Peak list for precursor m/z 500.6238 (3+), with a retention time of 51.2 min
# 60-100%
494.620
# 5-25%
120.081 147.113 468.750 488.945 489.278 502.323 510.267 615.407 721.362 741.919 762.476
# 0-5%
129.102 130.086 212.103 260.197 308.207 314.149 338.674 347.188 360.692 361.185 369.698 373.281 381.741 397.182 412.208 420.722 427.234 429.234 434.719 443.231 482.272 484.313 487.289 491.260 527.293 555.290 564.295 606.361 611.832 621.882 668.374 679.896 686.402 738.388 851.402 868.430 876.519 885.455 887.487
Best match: QERLPNFLELIK
Match confidence: 0.99
PTMs: none | Calculated monoisotopic mass: 1498.8508 Da | Error: -0.8 ppm | Matched intensity: 83%
Ion assignments: y1 at 147.113, y2 at 260.197, y3 at 373.281, y4 at 502.323, y5 at 615.407, y5²⁺ at 308.207, y6 at 762.476, y6²⁺ at 381.741, y7 at 876.519, y8²⁺ at 487.289, y10²⁺ at 621.882, y11²⁺ at 686.402, b4 at 527.293, b6 at 738.388, b6²⁺ at 369.698, b7 at 885.455, b7²⁺ at 443.231, b9²⁺ at 564.295, y1-H2O at 129.102, y1-NH3 at 130.086, y4-H2O at 484.313, b3-NH3 at 397.182, b4-NH3 at 510.267, b6-NH3 at 721.362, b6-H2O²⁺ at 360.692, b6-NH3²⁺ at 361.185, b7-NH3 at 868.430, b7-NH3²⁺ at 434.719, b8-NH3²⁺ at 491.260, b9-H2O²⁺ at 555.290, b10-H2O²⁺ at 611.832, b11-H2O²⁺ at 668.374, prec-H2O³⁺ at 494.620, internal-PN at 212.103, imm(F) at 120.081

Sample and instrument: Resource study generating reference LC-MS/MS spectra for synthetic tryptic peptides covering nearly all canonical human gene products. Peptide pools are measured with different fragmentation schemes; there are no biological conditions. Sample details: run type: standard. Ion dissociation was performed by HCD. The sample consists of synthetic peptides.